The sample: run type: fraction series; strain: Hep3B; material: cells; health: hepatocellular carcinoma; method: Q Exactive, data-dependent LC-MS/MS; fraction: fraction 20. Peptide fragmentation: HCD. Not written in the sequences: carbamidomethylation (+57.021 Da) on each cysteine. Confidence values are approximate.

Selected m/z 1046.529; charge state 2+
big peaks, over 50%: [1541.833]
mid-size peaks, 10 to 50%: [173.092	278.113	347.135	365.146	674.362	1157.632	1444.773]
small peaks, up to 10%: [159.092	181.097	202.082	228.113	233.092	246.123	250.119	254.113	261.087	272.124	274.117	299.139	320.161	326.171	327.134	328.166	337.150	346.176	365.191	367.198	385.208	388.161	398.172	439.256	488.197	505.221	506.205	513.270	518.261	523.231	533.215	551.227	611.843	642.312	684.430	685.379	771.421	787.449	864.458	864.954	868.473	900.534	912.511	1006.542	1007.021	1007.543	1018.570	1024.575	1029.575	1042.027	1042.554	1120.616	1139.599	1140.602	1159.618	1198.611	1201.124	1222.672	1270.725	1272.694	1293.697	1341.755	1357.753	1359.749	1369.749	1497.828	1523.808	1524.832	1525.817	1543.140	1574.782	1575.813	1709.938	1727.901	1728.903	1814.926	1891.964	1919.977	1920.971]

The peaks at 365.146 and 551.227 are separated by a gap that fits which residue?
The peaks are 186.081 apart, matching tryptophan (W) with residue mass 186.079.

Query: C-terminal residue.
Glycine [G].

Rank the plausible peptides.
YNSWPSSLQELLRPTFPG [0.99]

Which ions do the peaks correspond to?
imm(W) 159.09
y2 173.09
internal NS 202.08
internal SW-CO 246.12
a2 250.12
internal PSS-H2O 254.11
b2-NH3 261.09
internal PSS 272.12
internal SW 274.12
b2 278.11
y3 320.16
internal PTF-H2O 328.17
a3 337.15
internal PTF 346.18
b3-H2O 347.14
b3 365.15
internal PSSL 385.21
internal NSW 388.16
internal PSSLQ 513.27
y5 518.26
a4 523.23
b4-H2O 533.22
b4 551.23
internal PSSLQE 642.31
y6 674.36
y14++ 771.42
y7 787.45
y15++ 864.46
y15++ isotope 864.95
y8 900.53
y9 1029.58
y10-NH3 1140.60
y10 1157.63
y11 1270.73
y12 1357.75
y13 1444.77
y14-H2O 1523.81
y14 1541.83
b13 1574.78
y15 1727.90
y15 isotope 1728.90
y16 1814.93
a16 1891.96
b16 1919.98
b16 isotope 1920.97

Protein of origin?
UDP-glucose:glycoprotein glucosyltransferase 1 (UGGT1, Q9NYU2), residues 470 to 487.

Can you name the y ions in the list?
y2, y3, y5, y6, y7, y8, y9, y10, y11, y12, y13, y14, y15 and y16.

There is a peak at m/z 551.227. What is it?
m/z 551.227 is labelled b4, which refers to the first 4 residues (YNSW), charge 1+.

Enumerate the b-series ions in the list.
b2, b3, b4, b13 and b16.